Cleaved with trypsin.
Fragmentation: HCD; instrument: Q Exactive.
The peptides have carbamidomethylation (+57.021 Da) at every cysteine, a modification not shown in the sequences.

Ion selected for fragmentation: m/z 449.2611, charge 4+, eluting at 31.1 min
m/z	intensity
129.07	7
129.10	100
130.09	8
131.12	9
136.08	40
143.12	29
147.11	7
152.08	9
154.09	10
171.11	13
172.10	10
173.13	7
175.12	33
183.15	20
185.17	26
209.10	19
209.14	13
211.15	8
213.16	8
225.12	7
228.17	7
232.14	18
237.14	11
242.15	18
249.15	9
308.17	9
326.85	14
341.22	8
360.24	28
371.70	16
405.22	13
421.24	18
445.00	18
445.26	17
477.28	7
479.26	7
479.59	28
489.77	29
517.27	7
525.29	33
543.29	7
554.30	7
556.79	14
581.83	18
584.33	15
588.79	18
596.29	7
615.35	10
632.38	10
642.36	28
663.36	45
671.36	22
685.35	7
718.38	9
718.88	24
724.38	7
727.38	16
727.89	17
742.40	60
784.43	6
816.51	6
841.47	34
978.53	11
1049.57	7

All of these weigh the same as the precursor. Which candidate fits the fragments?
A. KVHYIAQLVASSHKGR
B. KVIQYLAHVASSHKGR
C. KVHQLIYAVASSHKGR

Answer: B
Totals of matched b and y ions: 12 for A, 22 for B and 12 for C.

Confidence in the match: 99%
Fragment annotation: 136.08 Imm-Y, 143.12 int. VA-CO, 171.11 int. VA, 175.12 y1+, 185.17 int. VI-CO, 209.10 int. AH, 209.14 int. HV-CO, 211.15 b2-NH3+, 213.16 int. VI, 228.17 b2+, 232.14 y2+, 237.14 int. HV, 242.15 int. IQ, 249.15 y4++, 308.17 int. AHV, 326.85 y9+++, 341.22 int. VIQ, 360.24 y3+, 371.70 y7++, 405.22 int. IQY, 421.24 y8++, 445.00 parent-NH3++++, 445.26 parent-NH3++++ 13C, 477.28 b8++, 489.77 y9++, 525.29 y10++, 581.83 y11++, 584.33 y5+, 615.35 b5-NH3+, 632.38 b5+, 663.36 y12++, 671.36 y6+, 718.38 y13-H2O++, 718.88 y13-NH3++, 724.38 y7-H2O+, 727.38 y13++, 742.40 y7+, 816.51 b7+, 841.47 y8+, 978.53 y9+, 1049.57 y10+